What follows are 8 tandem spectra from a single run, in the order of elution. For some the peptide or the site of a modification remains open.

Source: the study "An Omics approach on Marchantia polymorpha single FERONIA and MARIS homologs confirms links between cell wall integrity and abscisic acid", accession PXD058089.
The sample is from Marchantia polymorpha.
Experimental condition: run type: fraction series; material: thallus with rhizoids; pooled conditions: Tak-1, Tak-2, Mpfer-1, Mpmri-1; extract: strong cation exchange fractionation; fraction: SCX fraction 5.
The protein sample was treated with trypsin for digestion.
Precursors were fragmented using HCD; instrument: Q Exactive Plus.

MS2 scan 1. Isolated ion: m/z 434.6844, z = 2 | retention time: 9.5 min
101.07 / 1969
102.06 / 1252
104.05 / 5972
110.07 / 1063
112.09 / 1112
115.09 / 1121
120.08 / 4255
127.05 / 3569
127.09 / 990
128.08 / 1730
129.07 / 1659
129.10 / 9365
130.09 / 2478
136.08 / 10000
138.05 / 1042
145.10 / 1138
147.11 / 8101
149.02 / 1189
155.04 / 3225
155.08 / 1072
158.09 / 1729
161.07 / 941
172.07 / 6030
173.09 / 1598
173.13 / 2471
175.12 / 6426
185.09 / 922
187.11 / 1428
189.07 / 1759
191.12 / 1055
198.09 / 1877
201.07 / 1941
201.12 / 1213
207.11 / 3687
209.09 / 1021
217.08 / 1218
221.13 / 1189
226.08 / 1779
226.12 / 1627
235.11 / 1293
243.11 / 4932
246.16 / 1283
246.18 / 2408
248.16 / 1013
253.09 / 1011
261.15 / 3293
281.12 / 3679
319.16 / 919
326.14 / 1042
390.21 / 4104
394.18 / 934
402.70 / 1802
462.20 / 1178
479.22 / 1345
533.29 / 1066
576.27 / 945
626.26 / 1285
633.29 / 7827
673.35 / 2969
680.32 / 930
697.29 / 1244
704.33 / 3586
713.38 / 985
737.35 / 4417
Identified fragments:
m/z 104.05: immonium M
m/z 129.10: y1-H2O
m/z 130.09: y1-NH3
m/z 147.11: y1
m/z 155.04: b2-NH3
m/z 172.07: b2
m/z 226.08: b3-NH3
m/z 243.11: b3
m/z 261.15: y2
m/z 326.14: b4-CH4SO
m/z 462.20: y3-NH3
m/z 479.22: y3
m/z 626.26: y4
m/z 633.29: y5-CH4SO
m/z 697.29: y5
Best candidate: GNAM(+15.99)W(+31.99)NK 90%
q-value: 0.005

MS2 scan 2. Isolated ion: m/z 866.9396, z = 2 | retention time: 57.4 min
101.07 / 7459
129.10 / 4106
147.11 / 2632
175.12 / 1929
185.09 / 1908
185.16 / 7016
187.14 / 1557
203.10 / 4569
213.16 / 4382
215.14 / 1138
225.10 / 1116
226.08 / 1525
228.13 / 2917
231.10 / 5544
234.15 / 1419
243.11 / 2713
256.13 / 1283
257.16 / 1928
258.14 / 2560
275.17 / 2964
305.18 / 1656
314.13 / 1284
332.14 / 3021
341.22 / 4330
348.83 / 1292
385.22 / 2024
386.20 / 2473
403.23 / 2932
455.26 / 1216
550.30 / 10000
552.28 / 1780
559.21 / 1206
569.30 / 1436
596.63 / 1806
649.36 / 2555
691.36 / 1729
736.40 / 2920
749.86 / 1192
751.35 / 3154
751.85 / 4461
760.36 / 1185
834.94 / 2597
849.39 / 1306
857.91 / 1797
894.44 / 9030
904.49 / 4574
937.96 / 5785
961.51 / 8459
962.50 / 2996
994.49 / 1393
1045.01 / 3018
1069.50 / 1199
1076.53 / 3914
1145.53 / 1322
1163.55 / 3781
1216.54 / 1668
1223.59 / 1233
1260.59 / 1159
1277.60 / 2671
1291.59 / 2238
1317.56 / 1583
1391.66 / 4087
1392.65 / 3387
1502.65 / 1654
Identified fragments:
m/z 101.07: immonium Q
m/z 129.10: y1-H2O
m/z 147.11: y1
m/z 185.16: a2
m/z 213.16: b2
m/z 228.13: internal VQ
m/z 243.11: internal QN
m/z 256.13: internal PAS
m/z 257.16: y2-H2O
m/z 258.14: y2-NH3
m/z 275.17: y2
m/z 341.22: b3
m/z 385.22: y3-H2O
m/z 386.20: y3-NH3
m/z 403.23: y3
m/z 455.26: b4
m/z 550.30: y4
m/z 552.28: b5-NH3
m/z 569.30: b5
m/z 649.36: y5
m/z 736.40: y6
m/z 751.35: y14-H2O²⁺
m/z 751.85: y14-NH3²⁺
m/z 760.36: y14²⁺
m/z 857.91: p-NH3²⁺
m/z 904.49: y8
m/z 961.51: y9
m/z 1076.53: y10
m/z 1163.55: y11
m/z 1260.59: y12-NH3
m/z 1277.60: y12
m/z 1391.66: y13
Best candidate: LVQNNSDGPASVFQQK picked at isotope +1 99%
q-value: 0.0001

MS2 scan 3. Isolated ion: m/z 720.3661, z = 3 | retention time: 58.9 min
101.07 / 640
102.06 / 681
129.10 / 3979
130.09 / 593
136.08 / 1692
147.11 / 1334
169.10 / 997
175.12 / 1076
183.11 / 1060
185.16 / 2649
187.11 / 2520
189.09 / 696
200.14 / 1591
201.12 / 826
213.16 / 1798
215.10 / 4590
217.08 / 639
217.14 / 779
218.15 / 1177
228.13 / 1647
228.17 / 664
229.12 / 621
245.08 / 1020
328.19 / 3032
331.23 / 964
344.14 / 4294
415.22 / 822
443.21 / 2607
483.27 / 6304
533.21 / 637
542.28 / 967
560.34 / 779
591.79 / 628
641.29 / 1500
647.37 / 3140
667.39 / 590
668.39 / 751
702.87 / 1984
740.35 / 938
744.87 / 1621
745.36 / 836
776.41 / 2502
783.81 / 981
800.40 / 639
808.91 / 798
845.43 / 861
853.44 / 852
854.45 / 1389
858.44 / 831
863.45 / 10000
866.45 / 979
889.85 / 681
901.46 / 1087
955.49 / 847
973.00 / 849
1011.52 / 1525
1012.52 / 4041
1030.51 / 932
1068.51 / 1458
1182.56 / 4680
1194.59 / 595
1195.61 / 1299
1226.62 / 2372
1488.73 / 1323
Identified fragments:
m/z 102.06: immonium E
m/z 129.10: y1-H2O
m/z 130.09: y1-NH3
m/z 147.11: y1
m/z 187.11: a2
m/z 189.09: internal SE-CO
m/z 200.14: y2-H2O
m/z 201.12: y2-NH3
m/z 215.10: b2
m/z 217.08: internal SE
m/z 218.15: y2
m/z 228.13: internal NI
m/z 228.17: internal VK
m/z 229.12: internal EV
m/z 245.08: internal DE
m/z 328.19: internal EVV
m/z 331.23: y3
m/z 344.14: b3
m/z 415.22: a4
m/z 443.21: b4
m/z 542.28: b5
m/z 560.34: y6
m/z 591.79: b11²⁺
m/z 647.37: y7
m/z 744.87: y15²⁺
m/z 776.41: y8
m/z 800.40: y16-NH3²⁺
m/z 808.91: y16²⁺
m/z 845.43: y9-H2O
m/z 858.44: y17²⁺
m/z 863.45: y9
m/z 1068.51: b10
m/z 1182.56: b11
m/z 1488.73: y15
Best candidate: VDEVVKPEGDNISESSAALAK picked at isotope +1 99%
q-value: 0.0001

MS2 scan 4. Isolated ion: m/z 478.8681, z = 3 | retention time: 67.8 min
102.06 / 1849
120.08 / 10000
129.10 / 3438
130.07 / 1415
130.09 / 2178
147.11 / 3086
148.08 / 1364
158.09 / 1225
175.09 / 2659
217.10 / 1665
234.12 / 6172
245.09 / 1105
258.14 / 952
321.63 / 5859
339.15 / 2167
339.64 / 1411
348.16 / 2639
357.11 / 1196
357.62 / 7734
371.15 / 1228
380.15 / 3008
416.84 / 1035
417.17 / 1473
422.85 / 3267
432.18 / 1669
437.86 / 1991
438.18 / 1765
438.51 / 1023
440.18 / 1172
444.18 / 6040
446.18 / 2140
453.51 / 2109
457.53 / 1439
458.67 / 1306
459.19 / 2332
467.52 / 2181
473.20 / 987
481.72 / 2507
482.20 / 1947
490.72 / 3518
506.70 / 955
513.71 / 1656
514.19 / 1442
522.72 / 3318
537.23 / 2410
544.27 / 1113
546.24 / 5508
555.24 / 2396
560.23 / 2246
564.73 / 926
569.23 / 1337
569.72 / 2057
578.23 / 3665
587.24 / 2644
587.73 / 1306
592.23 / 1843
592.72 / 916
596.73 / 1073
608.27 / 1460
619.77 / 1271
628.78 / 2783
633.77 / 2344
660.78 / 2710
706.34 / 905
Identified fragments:
m/z 102.06: immonium E
m/z 120.08: immonium F
m/z 129.10: y1-H2O
m/z 130.09: y1-NH3
m/z 147.11: y1
m/z 234.12: a2
m/z 245.09: b2-NH3
m/z 258.14: y2-H2O
m/z 457.53: p-CH4SO³⁺
m/z 473.20: p-NH3³⁺
m/z 490.72: y9-CH4SO²⁺
m/z 513.71: y9-H2O²⁺
m/z 522.72: y9²⁺
m/z 544.27: y5-CH4SO
m/z 555.24: y10-CH4SO²⁺
m/z 578.23: y10-H2O²⁺
m/z 587.24: y10²⁺
m/z 608.27: y5
m/z 628.78: y11-CH4SO²⁺
m/z 660.78: y11²⁺
Best candidate: NFEGLDLGQM(+15.99)EK plus a calcium ion in place of two protons (+37.947 Da), site not determined 40%

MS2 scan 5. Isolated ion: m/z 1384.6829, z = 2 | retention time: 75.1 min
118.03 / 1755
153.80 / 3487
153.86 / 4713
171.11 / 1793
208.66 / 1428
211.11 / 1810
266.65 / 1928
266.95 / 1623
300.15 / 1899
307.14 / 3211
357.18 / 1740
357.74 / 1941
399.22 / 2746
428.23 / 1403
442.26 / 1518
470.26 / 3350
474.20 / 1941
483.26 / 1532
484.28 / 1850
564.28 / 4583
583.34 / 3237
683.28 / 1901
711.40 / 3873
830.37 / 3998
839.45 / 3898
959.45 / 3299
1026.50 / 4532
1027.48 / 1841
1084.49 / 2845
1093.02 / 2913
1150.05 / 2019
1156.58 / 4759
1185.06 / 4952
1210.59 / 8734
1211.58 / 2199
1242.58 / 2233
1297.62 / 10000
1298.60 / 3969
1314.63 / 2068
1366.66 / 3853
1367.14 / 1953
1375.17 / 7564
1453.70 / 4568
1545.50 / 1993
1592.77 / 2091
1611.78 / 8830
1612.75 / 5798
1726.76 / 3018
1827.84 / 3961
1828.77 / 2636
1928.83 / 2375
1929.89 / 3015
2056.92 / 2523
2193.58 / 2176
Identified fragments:
m/z 171.11: b2
m/z 300.15: internal ALD
m/z 307.14: y2
m/z 399.22: b4
m/z 470.26: b5
m/z 564.28: y5
m/z 583.34: b6
m/z 711.40: b7
m/z 830.37: y7
m/z 839.45: b8
m/z 1026.50: y9
m/z 1084.49: y21-NH3²⁺
m/z 1093.02: y21²⁺
m/z 1156.58: b11
m/z 1185.06: y23²⁺
m/z 1210.59: y11
m/z 1242.58: y24²⁺
m/z 1297.62: y12
m/z 1314.63: b13
m/z 1375.17: p-H2O²⁺
m/z 1453.70: y14
m/z 1611.78: y16
m/z 1827.84: y18
m/z 2056.92: y20
Best candidate: VALDALQQTTDGTGVSPSPVHESGLC(+57.02)K picked at isotope +1 99%
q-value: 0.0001

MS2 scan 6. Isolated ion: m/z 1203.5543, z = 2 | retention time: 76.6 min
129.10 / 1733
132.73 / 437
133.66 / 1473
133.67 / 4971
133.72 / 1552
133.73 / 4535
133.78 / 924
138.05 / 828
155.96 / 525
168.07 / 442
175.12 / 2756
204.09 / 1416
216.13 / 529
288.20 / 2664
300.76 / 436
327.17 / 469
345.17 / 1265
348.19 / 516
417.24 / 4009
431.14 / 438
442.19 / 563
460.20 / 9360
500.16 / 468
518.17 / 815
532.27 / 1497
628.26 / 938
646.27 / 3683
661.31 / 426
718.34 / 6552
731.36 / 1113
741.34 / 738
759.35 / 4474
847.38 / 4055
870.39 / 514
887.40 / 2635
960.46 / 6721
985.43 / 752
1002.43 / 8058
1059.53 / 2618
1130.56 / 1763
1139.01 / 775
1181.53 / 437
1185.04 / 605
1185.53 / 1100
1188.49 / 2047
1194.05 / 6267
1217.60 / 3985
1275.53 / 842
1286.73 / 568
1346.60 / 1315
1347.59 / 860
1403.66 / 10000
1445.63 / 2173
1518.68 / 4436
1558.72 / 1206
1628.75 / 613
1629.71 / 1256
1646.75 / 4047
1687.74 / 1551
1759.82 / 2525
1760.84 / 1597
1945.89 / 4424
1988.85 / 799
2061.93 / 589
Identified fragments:
m/z 175.12: y1
m/z 216.13: b2
m/z 288.20: y2
m/z 327.17: b3-H2O
m/z 345.17: b3
m/z 417.24: y3
m/z 431.14: internal EDGE
m/z 442.19: b4-H2O
m/z 460.20: b4
m/z 532.27: y4
m/z 628.26: b6-H2O
m/z 646.27: b6
m/z 661.31: y5
m/z 718.34: y6
m/z 731.36: a7
m/z 741.34: b7-H2O
m/z 759.35: b7
m/z 847.38: y7
m/z 887.40: b8
m/z 960.46: y8
m/z 1002.43: b9
m/z 1059.53: y9
m/z 1130.56: y10
m/z 1139.01: y21²⁺
m/z 1188.49: b11
m/z 1194.05: p-H2O²⁺
m/z 1217.60: y11
m/z 1275.53: b12
m/z 1403.66: y13
m/z 1445.63: b14
m/z 1518.68: y14
m/z 1558.72: b15
m/z 1629.71: y15-NH3
m/z 1646.75: y15
m/z 1759.82: y16
m/z 1945.89: y18
m/z 1988.85: b19
Best candidate: KSEDGEIQDGESAVLEGEDELR picked at isotope +1 99%
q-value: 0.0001

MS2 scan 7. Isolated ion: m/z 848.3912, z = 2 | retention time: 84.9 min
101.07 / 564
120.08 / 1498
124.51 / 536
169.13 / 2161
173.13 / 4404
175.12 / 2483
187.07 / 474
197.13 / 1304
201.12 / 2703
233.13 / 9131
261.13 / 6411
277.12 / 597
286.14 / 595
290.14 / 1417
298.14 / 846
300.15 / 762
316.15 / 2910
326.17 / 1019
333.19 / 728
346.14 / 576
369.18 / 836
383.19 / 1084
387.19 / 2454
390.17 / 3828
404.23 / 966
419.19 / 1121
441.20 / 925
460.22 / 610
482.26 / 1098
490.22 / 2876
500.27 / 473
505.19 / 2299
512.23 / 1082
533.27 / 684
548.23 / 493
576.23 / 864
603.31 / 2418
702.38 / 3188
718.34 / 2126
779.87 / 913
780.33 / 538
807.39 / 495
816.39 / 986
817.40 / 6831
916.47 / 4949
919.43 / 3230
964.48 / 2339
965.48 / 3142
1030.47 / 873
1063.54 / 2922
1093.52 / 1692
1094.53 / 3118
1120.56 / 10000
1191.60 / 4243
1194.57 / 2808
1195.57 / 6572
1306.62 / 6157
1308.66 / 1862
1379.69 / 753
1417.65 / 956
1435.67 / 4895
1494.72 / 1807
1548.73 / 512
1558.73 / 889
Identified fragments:
m/z 120.08: immonium F
m/z 175.12: y1
m/z 187.07: internal DA
m/z 197.13: b2-CH4SO
m/z 233.13: a2
m/z 261.13: b2
m/z 290.14: y2
m/z 326.17: b3-CH4SO
m/z 390.17: b3
m/z 419.19: y3
m/z 441.20: b4-CH4SO
m/z 490.22: y4
m/z 505.19: b4
m/z 512.23: b5-CH4SO
m/z 548.23: a5
m/z 576.23: b5
m/z 603.31: y5
m/z 702.38: y6
m/z 816.39: p-CH4SO²⁺
m/z 817.40: y7
m/z 916.47: y8
m/z 1063.54: y9
m/z 1120.56: y10
m/z 1191.60: y11
m/z 1306.62: y12
m/z 1417.65: y13-H2O
m/z 1435.67: y13
Best candidate: M(+15.99)LEDAGFVDVLAEDR 90%
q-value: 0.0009

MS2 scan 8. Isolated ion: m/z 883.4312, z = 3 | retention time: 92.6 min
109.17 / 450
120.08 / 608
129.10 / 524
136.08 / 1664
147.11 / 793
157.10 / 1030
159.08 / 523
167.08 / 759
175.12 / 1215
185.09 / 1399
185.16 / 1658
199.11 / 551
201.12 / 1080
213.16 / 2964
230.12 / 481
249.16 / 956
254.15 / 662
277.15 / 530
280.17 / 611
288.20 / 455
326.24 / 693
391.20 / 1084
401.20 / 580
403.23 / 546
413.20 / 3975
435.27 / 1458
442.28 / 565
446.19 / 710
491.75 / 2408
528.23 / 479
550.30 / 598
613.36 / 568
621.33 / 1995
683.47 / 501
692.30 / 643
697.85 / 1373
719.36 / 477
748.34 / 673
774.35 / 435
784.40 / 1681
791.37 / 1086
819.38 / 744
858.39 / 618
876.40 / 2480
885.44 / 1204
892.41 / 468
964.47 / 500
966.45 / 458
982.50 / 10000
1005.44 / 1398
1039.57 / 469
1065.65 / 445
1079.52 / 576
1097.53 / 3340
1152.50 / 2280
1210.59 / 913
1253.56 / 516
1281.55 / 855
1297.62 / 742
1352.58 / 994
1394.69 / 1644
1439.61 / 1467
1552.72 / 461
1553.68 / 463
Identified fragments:
m/z 120.08: immonium F
m/z 129.10: internal GV-CO
m/z 136.08: immonium Y
m/z 157.10: internal GV
m/z 159.08: internal TG
m/z 167.08: internal PS-H2O
m/z 175.12: y1
m/z 185.09: internal PS
m/z 199.11: internal PT
m/z 201.12: internal VT
m/z 249.16: a2
m/z 277.15: b2
m/z 288.20: y2
m/z 391.20: b3
m/z 413.20: internal DPSL
m/z 435.27: y3
m/z 491.75: y8²⁺
m/z 550.30: y4
m/z 621.33: y5
m/z 692.30: b6-NH3
m/z 697.85: y12²⁺
m/z 784.40: y6
m/z 791.37: b7-NH3
m/z 885.44: y7
m/z 892.41: b8-NH3
m/z 964.47: y8-H2O
m/z 966.45: b9
m/z 982.50: y8
m/z 1079.52: y9-H2O
m/z 1097.53: y9
m/z 1210.59: y10
m/z 1253.56: b12
m/z 1297.62: y11
m/z 1394.69: y12
Best candidate: LYNFNGVTGATDPSLDPTYADFLR picked at isotope +1 95% or LYNFN(+0.98)GVTGATDPSLDPTYADFLR 5%
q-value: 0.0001